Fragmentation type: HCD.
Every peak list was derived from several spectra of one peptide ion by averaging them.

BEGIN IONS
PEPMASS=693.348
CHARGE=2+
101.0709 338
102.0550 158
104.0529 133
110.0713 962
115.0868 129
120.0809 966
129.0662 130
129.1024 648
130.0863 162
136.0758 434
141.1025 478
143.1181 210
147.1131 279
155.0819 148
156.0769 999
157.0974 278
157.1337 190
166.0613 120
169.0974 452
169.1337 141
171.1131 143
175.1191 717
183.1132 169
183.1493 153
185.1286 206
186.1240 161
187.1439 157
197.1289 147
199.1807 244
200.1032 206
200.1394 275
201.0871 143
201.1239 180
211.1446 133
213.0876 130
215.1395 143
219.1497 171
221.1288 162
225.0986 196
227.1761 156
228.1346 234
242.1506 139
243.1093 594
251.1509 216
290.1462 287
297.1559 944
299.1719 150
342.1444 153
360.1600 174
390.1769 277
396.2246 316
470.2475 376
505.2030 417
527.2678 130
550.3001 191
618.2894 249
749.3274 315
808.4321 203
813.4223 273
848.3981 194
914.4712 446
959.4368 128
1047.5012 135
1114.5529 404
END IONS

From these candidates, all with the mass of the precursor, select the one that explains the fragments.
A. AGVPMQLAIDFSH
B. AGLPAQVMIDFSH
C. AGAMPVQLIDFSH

The peptide is AGLPAQVMIDFSH (B). b and y ions matched in the spectrum: 7 for A, 10 for B and 8 for C.

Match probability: 0.99
Peak assignments: 101.0709 a2 | 104.0529 imm. M | 110.0713 imm. H | 120.0809 imm. F | 129.0662 b2 | 156.0769 y1 | 225.0986 y2-18 | 242.1506 b3 | 243.1093 y2 | 297.1559 internal-PAQ | 299.1719 internal-AQV | 360.1600 internal-MID | 390.1769 y3 | 396.2246 internal-PAQV | 505.2030 y4 | 527.2678 internal-PAQVM | 618.2894 y5 | 749.3274 y6 | 848.3981 y7 | 959.4368 y8-17 | 1047.5012 y9